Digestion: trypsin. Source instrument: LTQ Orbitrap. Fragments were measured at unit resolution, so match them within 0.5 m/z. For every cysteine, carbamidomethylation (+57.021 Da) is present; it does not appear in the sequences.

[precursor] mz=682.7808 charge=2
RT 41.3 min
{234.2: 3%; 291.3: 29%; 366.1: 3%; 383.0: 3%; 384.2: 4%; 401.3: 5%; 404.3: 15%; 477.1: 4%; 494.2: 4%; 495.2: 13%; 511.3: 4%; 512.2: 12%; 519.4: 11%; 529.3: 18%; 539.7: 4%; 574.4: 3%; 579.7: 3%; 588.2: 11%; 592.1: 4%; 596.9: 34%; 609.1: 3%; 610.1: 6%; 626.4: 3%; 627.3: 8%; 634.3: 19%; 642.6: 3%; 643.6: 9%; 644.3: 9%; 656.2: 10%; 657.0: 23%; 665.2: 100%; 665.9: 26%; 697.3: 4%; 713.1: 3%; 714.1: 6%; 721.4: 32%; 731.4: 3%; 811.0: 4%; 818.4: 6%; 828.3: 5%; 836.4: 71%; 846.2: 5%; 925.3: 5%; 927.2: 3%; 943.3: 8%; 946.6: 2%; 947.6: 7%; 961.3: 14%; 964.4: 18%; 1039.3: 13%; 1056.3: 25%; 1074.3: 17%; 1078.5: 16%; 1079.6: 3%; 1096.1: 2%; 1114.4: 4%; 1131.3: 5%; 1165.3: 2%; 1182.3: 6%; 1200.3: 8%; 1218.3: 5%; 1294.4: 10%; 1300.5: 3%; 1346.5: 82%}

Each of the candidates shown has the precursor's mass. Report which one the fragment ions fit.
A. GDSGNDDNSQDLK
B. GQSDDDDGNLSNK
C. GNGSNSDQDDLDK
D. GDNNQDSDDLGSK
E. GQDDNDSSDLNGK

Chosen: D (GDNNQDSDDLGSK).

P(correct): 99%
Fragment ions:
234.2,y_2
291.3,y_3
383.0,b_4-H2O
384.2,b_4-NH3
404.3,y_4
511.3,b_5-H2O
512.2,b_5-NH3
519.4,y_5
529.3,b_5
539.7,y_10++
596.9,y_11++
627.3,b_6-NH3
634.3,y_6
644.3,b_6
721.4,y_7
731.4,b_7
828.3,b_8-H2O
836.4,y_8
846.2,b_8
943.3,b_9-H2O
961.3,b_9
964.4,y_9
1056.3,b_10-H2O
1074.3,b_10
1078.5,y_10
1079.6,y_10 13C
1114.4,b_11-NH3
1131.3,b_11